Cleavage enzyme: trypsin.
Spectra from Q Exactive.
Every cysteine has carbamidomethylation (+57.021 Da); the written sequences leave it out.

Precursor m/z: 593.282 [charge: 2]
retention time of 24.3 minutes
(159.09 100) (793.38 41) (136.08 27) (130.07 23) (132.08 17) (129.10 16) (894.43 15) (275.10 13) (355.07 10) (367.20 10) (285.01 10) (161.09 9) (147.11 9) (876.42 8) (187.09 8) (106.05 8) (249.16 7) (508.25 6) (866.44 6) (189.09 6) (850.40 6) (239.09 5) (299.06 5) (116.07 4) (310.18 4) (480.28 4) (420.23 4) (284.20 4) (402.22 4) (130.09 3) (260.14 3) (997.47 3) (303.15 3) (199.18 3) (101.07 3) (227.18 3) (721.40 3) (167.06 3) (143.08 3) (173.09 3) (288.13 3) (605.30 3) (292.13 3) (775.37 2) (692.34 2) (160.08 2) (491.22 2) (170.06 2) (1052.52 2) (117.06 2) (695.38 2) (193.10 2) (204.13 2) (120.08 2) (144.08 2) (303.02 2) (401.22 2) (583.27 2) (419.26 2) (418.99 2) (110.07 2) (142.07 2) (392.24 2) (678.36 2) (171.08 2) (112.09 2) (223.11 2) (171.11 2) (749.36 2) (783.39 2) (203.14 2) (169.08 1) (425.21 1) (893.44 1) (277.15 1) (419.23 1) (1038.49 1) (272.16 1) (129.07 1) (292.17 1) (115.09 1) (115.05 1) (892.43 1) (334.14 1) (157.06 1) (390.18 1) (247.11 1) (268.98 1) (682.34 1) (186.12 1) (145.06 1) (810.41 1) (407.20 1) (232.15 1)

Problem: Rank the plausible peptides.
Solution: TSYRIGDTWS (confidence 0.99)

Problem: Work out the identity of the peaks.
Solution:
106.05,y1
292.13,y2
997.47,y8
189.09,b2
508.25,b4
678.36,b6
793.38,b7
894.43,b8
171.08,b2-H2O
334.14,b3-H2O
491.22,b4-NH3
775.37,b7-H2O
876.42,b8-H2O
161.09,a2
866.44,a8
171.11,internal IG
260.14,internal TW-CO
288.13,internal TW
407.20,internal SYR
112.09,Imm-R-NH3
136.08,Imm-Y
159.09,Imm-W

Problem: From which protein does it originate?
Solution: Fibronectin (FN1, Q28377), residues 238 to 247.

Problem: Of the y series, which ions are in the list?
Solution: y1, y2 and y8.

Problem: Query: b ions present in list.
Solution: b2, b4, b6, b7 and b8.

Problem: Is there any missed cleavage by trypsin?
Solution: n = 1; after R4.